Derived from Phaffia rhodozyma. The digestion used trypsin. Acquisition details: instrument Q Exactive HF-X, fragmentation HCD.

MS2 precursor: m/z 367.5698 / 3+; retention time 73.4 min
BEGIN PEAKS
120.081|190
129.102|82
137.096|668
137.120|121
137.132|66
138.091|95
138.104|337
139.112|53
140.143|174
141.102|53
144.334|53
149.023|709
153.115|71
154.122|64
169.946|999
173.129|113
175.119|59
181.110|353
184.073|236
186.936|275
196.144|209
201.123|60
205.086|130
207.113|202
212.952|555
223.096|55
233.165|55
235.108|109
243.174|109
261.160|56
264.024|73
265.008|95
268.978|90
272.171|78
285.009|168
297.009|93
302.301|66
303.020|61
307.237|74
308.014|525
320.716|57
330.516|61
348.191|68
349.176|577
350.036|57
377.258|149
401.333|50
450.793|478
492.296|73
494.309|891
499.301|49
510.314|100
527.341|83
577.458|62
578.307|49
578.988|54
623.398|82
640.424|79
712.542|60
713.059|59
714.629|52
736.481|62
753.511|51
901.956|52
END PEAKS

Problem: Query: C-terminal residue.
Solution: Arginine (R).

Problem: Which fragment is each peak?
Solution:
- 175.119: y1 +R
- 272.171: y2 +P
- 527.341: y4 +VR
- 640.424: y5 +I
- 320.716: y5++
- 753.511: y6 +L
- 377.258: y6++
- 450.793: y7++ +F
- 494.309: y8++ +S
- 201.123: b2 +LS
- 348.191: b3 +F
- 510.314: y4-NH3
- 623.398: y5-NH3
- 736.481: y6-NH3
- 173.129: a2
- 120.081: Imm-F

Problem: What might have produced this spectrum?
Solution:
1. LSFLIVRPR (very strong, 99%)